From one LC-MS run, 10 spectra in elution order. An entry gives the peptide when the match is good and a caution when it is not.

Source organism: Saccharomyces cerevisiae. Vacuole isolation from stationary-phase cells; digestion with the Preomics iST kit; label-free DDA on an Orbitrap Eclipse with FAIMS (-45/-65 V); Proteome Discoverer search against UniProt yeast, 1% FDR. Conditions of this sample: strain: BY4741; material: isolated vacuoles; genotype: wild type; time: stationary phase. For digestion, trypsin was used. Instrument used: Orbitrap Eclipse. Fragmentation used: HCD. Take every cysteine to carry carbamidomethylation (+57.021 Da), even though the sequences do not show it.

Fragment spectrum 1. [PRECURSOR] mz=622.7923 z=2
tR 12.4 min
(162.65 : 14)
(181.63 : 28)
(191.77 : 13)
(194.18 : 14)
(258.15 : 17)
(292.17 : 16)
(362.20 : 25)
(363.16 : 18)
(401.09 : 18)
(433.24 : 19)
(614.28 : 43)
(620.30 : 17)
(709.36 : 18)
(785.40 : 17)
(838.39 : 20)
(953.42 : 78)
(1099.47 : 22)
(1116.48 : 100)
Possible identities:
* KYDEEFASQK (99%)
Matched peaks:
(162.65 : 14) "?"
(181.63 : 28) "?"
(191.77 : 13) "?"
(194.18 : 14) "?"
(258.15 : 17) "y2-NH3"
(292.17 : 16) "b2"
(362.20 : 25) "y3"
(363.16 : 18) "?"
(401.09 : 18) "?"
(433.24 : 19) "y4"
(614.28 : 43) "prec-NH3^2"
(620.30 : 17) "?"
(709.36 : 18) "y6"
(785.40 : 17) "?"
(838.39 : 20) "y7"
(953.42 : 78) "y8"
(1099.47 : 22) "y9-NH3"
(1116.48 : 100) "y9"

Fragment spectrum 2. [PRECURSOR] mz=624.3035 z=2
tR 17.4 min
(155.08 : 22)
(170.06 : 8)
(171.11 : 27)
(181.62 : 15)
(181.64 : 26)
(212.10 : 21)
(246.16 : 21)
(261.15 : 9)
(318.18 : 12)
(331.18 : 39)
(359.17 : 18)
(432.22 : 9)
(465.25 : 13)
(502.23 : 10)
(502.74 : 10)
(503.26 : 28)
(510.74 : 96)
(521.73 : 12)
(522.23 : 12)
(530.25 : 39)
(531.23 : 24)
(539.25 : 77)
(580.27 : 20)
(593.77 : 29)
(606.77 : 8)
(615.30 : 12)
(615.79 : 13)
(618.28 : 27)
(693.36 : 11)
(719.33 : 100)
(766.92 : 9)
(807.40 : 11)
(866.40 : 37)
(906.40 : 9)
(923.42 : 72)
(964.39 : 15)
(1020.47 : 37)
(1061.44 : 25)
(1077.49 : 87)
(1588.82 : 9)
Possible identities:
* AVGPGFTDANGNK (99%)
Matched peaks:
(155.08 : 22) "int(GP)"
(170.06 : 8) "?"
(171.11 : 27) "b2"
(181.62 : 15) "?"
(181.64 : 26) "?"
(212.10 : 21) "int(GPG)"
(246.16 : 21) "?"
(261.15 : 9) "y2"
(318.18 : 12) "y3"
(331.18 : 39) "?"
(359.17 : 18) "int(GPGF)"
(432.22 : 9) "y4"
(465.25 : 13) "?"
(502.23 : 10) "?"
(502.74 : 10) "?"
(503.26 : 28) "y5"
(510.74 : 96) "y10^2"
(521.73 : 12) "?"
(522.23 : 12) "?"
(530.25 : 39) "y11-H2O^2"
(531.23 : 24) "?"
(539.25 : 77) "y11^2"
(580.27 : 20) "y12-NH3^2"
(593.77 : 29) "?"
(606.77 : 8) "?"
(615.30 : 12) "?"
(615.79 : 13) "prec-NH3^2"
(618.28 : 27) "y6"
(693.36 : 11) "?"
(719.33 : 100) "y7"
(766.92 : 9) "?"
(807.40 : 11) "?"
(866.40 : 37) "y8"
(906.40 : 9) "y9-NH3"
(923.42 : 72) "y9"
(964.39 : 15) "?"
(1020.47 : 37) "y10"
(1061.44 : 25) "?"
(1077.49 : 87) "y11"
(1588.82 : 9) "?"

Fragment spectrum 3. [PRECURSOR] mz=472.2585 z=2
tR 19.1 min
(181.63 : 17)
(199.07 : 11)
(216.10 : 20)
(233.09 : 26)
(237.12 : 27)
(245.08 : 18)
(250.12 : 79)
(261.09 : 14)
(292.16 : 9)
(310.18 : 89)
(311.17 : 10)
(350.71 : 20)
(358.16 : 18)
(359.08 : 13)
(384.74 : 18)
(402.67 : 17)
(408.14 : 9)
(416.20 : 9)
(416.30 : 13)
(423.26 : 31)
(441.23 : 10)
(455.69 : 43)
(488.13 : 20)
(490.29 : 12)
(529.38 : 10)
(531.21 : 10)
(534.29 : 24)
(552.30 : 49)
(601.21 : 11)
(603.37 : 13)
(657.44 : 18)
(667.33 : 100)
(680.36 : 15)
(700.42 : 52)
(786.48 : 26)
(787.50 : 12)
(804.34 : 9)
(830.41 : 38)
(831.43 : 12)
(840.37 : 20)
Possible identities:
* NEPLTEIK (70%)
Matched peaks:
(181.63 : 17) "?"
(199.07 : 11) "?"
(216.10 : 20) "a2"
(233.09 : 26) "?"
(237.12 : 27) "?"
(245.08 : 18) "?"
(250.12 : 79) "?"
(261.09 : 14) "?"
(292.16 : 9) "?"
(310.18 : 89) "?"
(311.17 : 10) "?"
(350.71 : 20) "y6^2"
(358.16 : 18) "?"
(359.08 : 13) "?"
(384.74 : 18) "?"
(402.67 : 17) "?"
(408.14 : 9) "?"
(416.20 : 9) "?"
(416.30 : 13) "?"
(423.26 : 31) "?"
(441.23 : 10) "?"
(455.69 : 43) "?"
(488.13 : 20) "?"
(490.29 : 12) "y4"
(529.38 : 10) "?"
(531.21 : 10) "?"
(534.29 : 24) "?"
(552.30 : 49) "?"
(601.21 : 11) "?"
(603.37 : 13) "y5"
(657.44 : 18) "?"
(667.33 : 100) "?"
(680.36 : 15) "?"
(700.42 : 52) "y6"
(786.48 : 26) "?"
(787.50 : 12) "?"
(804.34 : 9) "?"
(830.41 : 38) "?"
(831.43 : 12) "?"
(840.37 : 20) "?"

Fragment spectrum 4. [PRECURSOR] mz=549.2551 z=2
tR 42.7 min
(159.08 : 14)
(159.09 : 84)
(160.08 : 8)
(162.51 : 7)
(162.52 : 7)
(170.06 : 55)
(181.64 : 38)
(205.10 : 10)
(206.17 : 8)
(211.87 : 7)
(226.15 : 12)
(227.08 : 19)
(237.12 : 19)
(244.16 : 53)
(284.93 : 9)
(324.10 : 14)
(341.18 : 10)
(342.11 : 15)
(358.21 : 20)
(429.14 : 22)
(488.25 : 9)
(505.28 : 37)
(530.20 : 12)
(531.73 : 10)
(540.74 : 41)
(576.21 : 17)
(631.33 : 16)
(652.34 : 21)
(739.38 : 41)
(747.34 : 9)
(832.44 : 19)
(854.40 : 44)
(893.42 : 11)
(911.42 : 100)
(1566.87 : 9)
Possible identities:
* WGDSFFNPK (99%)
Matched peaks:
(159.08 : 14) "?"
(159.09 : 84) "imm(W)"
(160.08 : 8) "?"
(162.51 : 7) "?"
(162.52 : 7) "?"
(170.06 : 55) "?"
(181.64 : 38) "?"
(205.10 : 10) "?"
(206.17 : 8) "?"
(211.87 : 7) "?"
(226.15 : 12) "y2-H2O"
(227.08 : 19) "?"
(237.12 : 19) "?"
(244.16 : 53) "y2"
(284.93 : 9) "?"
(324.10 : 14) "?"
(341.18 : 10) "y3-NH3"
(342.11 : 15) "?"
(358.21 : 20) "y3"
(429.14 : 22) "?"
(488.25 : 9) "y4-NH3"
(505.28 : 37) "y4"
(530.20 : 12) "?"
(531.73 : 10) "?"
(540.74 : 41) "prec-NH3^2"
(576.21 : 17) "?"
(631.33 : 16) "?"
(652.34 : 21) "y5"
(739.38 : 41) "y6"
(747.34 : 9) "?"
(832.44 : 19) "?"
(854.40 : 44) "y7"
(893.42 : 11) "?"
(911.42 : 100) "y8"
(1566.87 : 9) "?"

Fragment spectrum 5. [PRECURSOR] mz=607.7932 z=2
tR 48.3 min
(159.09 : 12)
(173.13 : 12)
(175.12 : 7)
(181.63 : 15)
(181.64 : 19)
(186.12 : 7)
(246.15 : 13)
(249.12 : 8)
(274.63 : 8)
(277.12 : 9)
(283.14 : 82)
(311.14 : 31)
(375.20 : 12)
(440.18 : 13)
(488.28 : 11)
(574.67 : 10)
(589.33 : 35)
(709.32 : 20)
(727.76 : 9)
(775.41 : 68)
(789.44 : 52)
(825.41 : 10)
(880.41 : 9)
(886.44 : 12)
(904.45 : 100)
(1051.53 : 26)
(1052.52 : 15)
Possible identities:
* YFEWTIEAR (99%)
Matched peaks:
(159.09 : 12) "imm(W)"
(173.13 : 12) "?"
(175.12 : 7) "y1"
(181.63 : 15) "?"
(181.64 : 19) "?"
(186.12 : 7) "?"
(246.15 : 13) "y2"
(249.12 : 8) "int(FE-CO)"
(274.63 : 8) "?"
(277.12 : 9) "int(FE)"
(283.14 : 82) "a2"
(311.14 : 31) "b2"
(375.20 : 12) "y3"
(440.18 : 13) "b3"
(488.28 : 11) "y4"
(574.67 : 10) "?"
(589.33 : 35) "y5"
(709.32 : 20) "?"
(727.76 : 9) "?"
(775.41 : 68) "y6"
(789.44 : 52) "?"
(825.41 : 10) "?"
(880.41 : 9) "?"
(886.44 : 12) "y7-H2O"
(904.45 : 100) "y7"
(1051.53 : 26) "?"
(1052.52 : 15) "?"

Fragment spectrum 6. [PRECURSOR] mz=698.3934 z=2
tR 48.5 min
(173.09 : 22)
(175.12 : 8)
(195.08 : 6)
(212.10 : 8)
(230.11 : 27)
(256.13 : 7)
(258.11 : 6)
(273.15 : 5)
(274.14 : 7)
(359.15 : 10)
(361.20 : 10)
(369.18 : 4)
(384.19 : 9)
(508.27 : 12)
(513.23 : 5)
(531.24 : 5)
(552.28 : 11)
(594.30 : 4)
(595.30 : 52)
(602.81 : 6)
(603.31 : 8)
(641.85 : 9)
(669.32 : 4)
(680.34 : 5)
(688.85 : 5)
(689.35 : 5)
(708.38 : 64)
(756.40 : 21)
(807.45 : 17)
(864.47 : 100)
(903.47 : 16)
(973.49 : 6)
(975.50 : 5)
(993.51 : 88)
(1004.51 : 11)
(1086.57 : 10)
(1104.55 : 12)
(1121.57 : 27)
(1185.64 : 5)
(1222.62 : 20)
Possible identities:
* IPVLEQELVRAE (75%)
Matched peaks:
(173.09 : 22) "?"
(175.12 : 8) "?"
(195.08 : 6) "?"
(212.10 : 8) "?"
(230.11 : 27) "?"
(256.13 : 7) "?"
(258.11 : 6) "?"
(273.15 : 5) "?"
(274.14 : 7) "?"
(359.15 : 10) "?"
(361.20 : 10) "?"
(369.18 : 4) "?"
(384.19 : 9) "?"
(508.27 : 12) "?"
(513.23 : 5) "?"
(531.24 : 5) "?"
(552.28 : 11) "?"
(594.30 : 4) "?"
(595.30 : 52) "?"
(602.81 : 6) "?"
(603.31 : 8) "?"
(641.85 : 9) "y11^2"
(669.32 : 4) "?"
(680.34 : 5) "?"
(688.85 : 5) "?"
(689.35 : 5) "?"
(708.38 : 64) "?"
(756.40 : 21) "?"
(807.45 : 17) "?"
(864.47 : 100) "?"
(903.47 : 16) "?"
(973.49 : 6) "y8"
(975.50 : 5) "?"
(993.51 : 88) "?"
(1004.51 : 11) "?"
(1086.57 : 10) "y9"
(1104.55 : 12) "?"
(1121.57 : 27) "?"
(1185.64 : 5) "y10"
(1222.62 : 20) "?"

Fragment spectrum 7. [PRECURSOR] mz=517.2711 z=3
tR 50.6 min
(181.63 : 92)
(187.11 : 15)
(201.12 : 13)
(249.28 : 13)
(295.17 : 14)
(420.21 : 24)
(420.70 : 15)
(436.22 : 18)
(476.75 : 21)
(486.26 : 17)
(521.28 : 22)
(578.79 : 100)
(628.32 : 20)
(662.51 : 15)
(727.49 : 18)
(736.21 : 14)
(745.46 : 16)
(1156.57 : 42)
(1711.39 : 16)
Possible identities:
* FRHELSSLADVYI (75%)
Matched peaks:
(181.63 : 92) "?"
(187.11 : 15) "?"
(201.12 : 13) "int(LS)"
(249.28 : 13) "?"
(295.17 : 14) "y2"
(420.21 : 24) "b7-H2O^2"
(420.70 : 15) "b7-NH3^2"
(436.22 : 18) "?"
(476.75 : 21) "b8-H2O^2"
(486.26 : 17) "?"
(521.28 : 22) "b9^2"
(578.79 : 100) "b10^2"
(628.32 : 20) "b11^2"
(662.51 : 15) "?"
(727.49 : 18) "?"
(736.21 : 14) "?"
(745.46 : 16) "?"
(1156.57 : 42) "b10"
(1711.39 : 16) "?"

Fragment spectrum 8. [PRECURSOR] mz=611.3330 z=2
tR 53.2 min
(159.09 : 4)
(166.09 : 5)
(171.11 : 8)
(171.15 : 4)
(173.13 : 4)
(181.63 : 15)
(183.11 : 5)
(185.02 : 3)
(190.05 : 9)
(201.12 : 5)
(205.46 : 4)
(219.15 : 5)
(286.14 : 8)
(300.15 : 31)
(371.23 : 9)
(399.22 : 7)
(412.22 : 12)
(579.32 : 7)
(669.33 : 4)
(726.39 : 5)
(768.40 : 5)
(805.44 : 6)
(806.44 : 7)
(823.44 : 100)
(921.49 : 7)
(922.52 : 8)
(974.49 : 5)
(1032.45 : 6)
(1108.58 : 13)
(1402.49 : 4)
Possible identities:
* IGEVPFTFGVR (99%)
Matched peaks:
(159.09 : 4) "?"
(166.09 : 5) "?"
(171.11 : 8) "b2"
(171.15 : 4) "?"
(173.13 : 4) "?"
(181.63 : 15) "?"
(183.11 : 5) "?"
(185.02 : 3) "?"
(190.05 : 9) "?"
(201.12 : 5) "?"
(205.46 : 4) "?"
(219.15 : 5) "?"
(286.14 : 8) "int(GEV)"
(300.15 : 31) "b3"
(371.23 : 9) "a4"
(399.22 : 7) "b4"
(412.22 : 12) "y7^2"
(579.32 : 7) "y5"
(669.33 : 4) "?"
(726.39 : 5) "y6"
(768.40 : 5) "?"
(805.44 : 6) "y7-H2O"
(806.44 : 7) "?"
(823.44 : 100) "y7"
(921.49 : 7) "?"
(922.52 : 8) "y8"
(974.49 : 5) "?"
(1032.45 : 6) "?"
(1108.58 : 13) "y10"
(1402.49 : 4) "?"

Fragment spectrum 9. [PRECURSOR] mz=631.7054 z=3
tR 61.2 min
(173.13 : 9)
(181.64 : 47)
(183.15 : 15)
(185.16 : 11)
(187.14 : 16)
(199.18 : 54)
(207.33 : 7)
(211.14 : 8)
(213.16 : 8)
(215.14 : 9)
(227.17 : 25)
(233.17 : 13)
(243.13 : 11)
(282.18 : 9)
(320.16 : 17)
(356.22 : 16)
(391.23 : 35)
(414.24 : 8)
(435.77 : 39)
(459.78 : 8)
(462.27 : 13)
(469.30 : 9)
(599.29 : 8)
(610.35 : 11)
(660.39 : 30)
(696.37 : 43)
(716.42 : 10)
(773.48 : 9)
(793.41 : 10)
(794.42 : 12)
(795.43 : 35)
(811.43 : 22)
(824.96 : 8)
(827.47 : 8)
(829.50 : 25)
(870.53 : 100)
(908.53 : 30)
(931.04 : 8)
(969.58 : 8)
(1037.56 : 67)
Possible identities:
* VISNPVNSLVPIAVETLK (90%)
Matched peaks:
(173.13 : 9) "?"
(181.64 : 47) "?"
(183.15 : 15) "?"
(185.16 : 11) "a2"
(187.14 : 16) "?"
(199.18 : 54) "?"
(207.33 : 7) "?"
(211.14 : 8) "?"
(213.16 : 8) "b2"
(215.14 : 9) "?"
(227.17 : 25) "?"
(233.17 : 13) "?"
(243.13 : 11) "?"
(282.18 : 9) "b3-H2O"
(320.16 : 17) "?"
(356.22 : 16) "?"
(391.23 : 35) "?"
(414.24 : 8) "b4"
(435.77 : 39) "y8^2"
(459.78 : 8) "?"
(462.27 : 13) "?"
(469.30 : 9) "?"
(599.29 : 8) "?"
(610.35 : 11) "b6"
(660.39 : 30) "y6"
(696.37 : 43) "?"
(716.42 : 10) "?"
(773.48 : 9) "y7"
(793.41 : 10) "b8-H2O"
(794.42 : 12) "b8-NH3"
(795.43 : 35) "?"
(811.43 : 22) "b8"
(824.96 : 8) "?"
(827.47 : 8) "?"
(829.50 : 25) "?"
(870.53 : 100) "y8"
(908.53 : 30) "?"
(931.04 : 8) "?"
(969.58 : 8) "?"
(1037.56 : 67) "?"

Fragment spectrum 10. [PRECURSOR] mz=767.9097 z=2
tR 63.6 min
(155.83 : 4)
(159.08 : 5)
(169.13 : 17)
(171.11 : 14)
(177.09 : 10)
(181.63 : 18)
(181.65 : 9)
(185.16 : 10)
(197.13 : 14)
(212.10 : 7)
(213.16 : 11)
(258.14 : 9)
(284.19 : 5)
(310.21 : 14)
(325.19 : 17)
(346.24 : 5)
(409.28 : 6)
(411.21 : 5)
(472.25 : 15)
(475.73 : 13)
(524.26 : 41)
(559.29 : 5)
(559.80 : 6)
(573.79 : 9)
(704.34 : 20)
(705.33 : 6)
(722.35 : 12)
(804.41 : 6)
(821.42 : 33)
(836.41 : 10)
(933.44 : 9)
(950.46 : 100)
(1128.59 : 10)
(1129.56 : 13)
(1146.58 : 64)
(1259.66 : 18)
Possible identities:
* NPLFSYVEPVLVAS (98%)
Matched peaks:
(155.83 : 4) "?"
(159.08 : 5) "y2-H2O"
(169.13 : 17) "int(PV-CO)"
(171.11 : 14) "int(VA)"
(177.09 : 10) "y2"
(181.63 : 18) "?"
(181.65 : 9) "?"
(185.16 : 10) "int(VL-CO)"
(197.13 : 14) "int(PV)"
(212.10 : 7) "b2"
(213.16 : 11) "int(VL)"
(258.14 : 9) "y3-H2O"
(284.19 : 5) "int(LVA)"
(310.21 : 14) "int(PVL)"
(325.19 : 17) "b3"
(346.24 : 5) "?"
(409.28 : 6) "int(PVLV)"
(411.21 : 5) "?"
(472.25 : 15) "b4"
(475.73 : 13) "?"
(524.26 : 41) "?"
(559.29 : 5) "b5"
(559.80 : 6) "?"
(573.79 : 9) "?"
(704.34 : 20) "b6-H2O"
(705.33 : 6) "b6-NH3"
(722.35 : 12) "b6"
(804.41 : 6) "?"
(821.42 : 33) "b7"
(836.41 : 10) "?"
(933.44 : 9) "b8-NH3"
(950.46 : 100) "b8"
(1128.59 : 10) "?"
(1129.56 : 13) "b10-NH3"
(1146.58 : 64) "b10"
(1259.66 : 18) "b11"